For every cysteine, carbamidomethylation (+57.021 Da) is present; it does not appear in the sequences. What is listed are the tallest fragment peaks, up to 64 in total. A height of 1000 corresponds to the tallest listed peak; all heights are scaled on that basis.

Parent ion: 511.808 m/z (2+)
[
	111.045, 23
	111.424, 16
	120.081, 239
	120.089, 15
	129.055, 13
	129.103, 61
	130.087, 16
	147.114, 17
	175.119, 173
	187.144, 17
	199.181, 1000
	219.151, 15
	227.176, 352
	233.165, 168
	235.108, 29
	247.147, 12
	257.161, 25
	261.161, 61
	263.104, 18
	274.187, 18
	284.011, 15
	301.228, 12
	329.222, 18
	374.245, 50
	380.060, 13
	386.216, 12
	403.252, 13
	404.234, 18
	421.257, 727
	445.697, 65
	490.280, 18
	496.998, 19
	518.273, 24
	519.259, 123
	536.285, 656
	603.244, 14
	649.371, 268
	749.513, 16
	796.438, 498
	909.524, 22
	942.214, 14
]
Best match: LIFLN[+0.9840]FVR - 99%
Elemental formula: C51H79N11O11 | Theoretical neutral mass: 1021.5961 Da | Intensity explained: 92% | Backbone bonds with an ion: 7 of 7 | Protein: Lysophosphatidylserine lipase ABHD12 (ABHD12, Q8N2K0) | Taxon: Homo sapiens | Order not fixed by the main ion series: none
Labelled peaks:
ion	m/z
y1	175.119
y2	274.187
y3	421.257
y4	536.285
y5	649.371
y6	796.438
y7	909.524
b2	227.176
b3	374.245
y2-NH3	257.161
y3-NH3	404.234
y4-H2O	518.273
y4-NH3	519.259
a2	199.181
internal FV-CO	219.151
internal IF-CO	233.165
internal N[+0.9840]F-CO	235.108
internal FV	247.147
internal IF	261.161
internal N[+0.9840]F	263.104
immonium F	120.081

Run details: Sample source (organism): Homo sapiens. The digest was prepared with trypsin. For these spectra the fragmentation method was HCD.